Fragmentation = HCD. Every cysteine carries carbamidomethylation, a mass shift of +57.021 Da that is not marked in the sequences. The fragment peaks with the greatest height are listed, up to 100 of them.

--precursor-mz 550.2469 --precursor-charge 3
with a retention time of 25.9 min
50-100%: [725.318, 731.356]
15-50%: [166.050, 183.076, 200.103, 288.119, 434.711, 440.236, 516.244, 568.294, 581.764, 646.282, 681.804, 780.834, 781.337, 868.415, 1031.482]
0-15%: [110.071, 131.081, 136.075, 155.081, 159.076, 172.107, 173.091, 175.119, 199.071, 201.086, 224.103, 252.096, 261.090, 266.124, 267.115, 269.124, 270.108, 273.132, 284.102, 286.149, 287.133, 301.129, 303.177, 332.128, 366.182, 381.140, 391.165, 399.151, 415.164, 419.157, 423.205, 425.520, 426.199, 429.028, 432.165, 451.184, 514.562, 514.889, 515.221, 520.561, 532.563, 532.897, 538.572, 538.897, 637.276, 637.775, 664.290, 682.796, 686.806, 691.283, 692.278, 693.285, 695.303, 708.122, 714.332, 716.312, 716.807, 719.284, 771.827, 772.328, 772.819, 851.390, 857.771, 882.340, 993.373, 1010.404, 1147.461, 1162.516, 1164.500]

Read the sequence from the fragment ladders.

From precursor m/z 550.2469 and charge 3+, the neutral mass comes to 1647.719 Da.

y series, C-terminal residue first, counted from water plus a proton (19.018):
y1 175.119: +156.101 = R
y2 303.177: +128.058 = Q
y3 440.236: +137.059 = H
y4 568.294: +128.058 = Q
y5 731.356: +163.062 = Y
y6 868.415: +137.059 = H
y7 1031.482: +163.067 = Y
y8 1162.516: +131.034 = M
Difference between MH+ and the last y ion: 486.21 = an unread stretch

b series, read from the N-terminus, beginning at a proton (1.007):
b2 200.103: +199.096 = a gap, perhaps A + Q
b3 287.133: +87.030 = S

Between the cleavages of b 287.133 and y 1162.516, by the precursor mass: 200.08 = a gap, perhaps A + E

Sequence with mass gaps: {199.096}S{200.08}MYHYQHQR.

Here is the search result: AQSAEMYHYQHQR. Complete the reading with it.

AQ weighs 199.096, for the gap of 199.096.
AE weighs 200.080, for the gap of 200.08.
The whole peptide comes to 1647.721 Da, against 1647.719 measured.

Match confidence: 99%
Assignments: [(110.071, "immonium H"), (131.081, "int(SA-CO)"), (136.075, "immonium Y"), (159.076, "int(SA)"), (172.107, "a2"), (173.091, "int(AE-CO)"), (175.119, "y1"), (183.076, "b2-NH3"), (200.103, "b2"), (201.086, "int(AE)"), (261.090, "int(EM)"), (266.124, "int(QH)"), (269.124, "b3-H2O"), (270.108, "b3-NH3"), (273.132, "int(YH-CO)"), (286.149, "y2-NH3"), (287.133, "b3"), (288.119, "int(SAE)"), (301.129, "int(YH)"), (303.177, "y2"), (332.128, "int(AEM)"), (366.182, "y5++"), (419.157, "int(SAEM)"), (423.205, "y3-NH3"), (426.199, "y6-NH3++"), (434.711, "y6++"), (440.236, "y3"), (451.184, "b8-NH3++"), (516.244, "y7++"), (568.294, "y4"), (581.764, "y8++"), (637.276, "y9-H2O++"), (637.775, "y9-NH3++"), (646.282, "y9++"), (681.804, "y10++"), (714.332, "y5-NH3"), (716.312, "y11-H2O++"), (716.807, "y11-NH3++"), (725.318, "y11++"), (731.356, "y5"), (780.834, "y12-NH3++"), (781.337, "y12-NH3++ isotope"), (851.390, "y6-NH3"), (868.415, "y6"), (1031.482, "y7"), (1162.516, "y8")]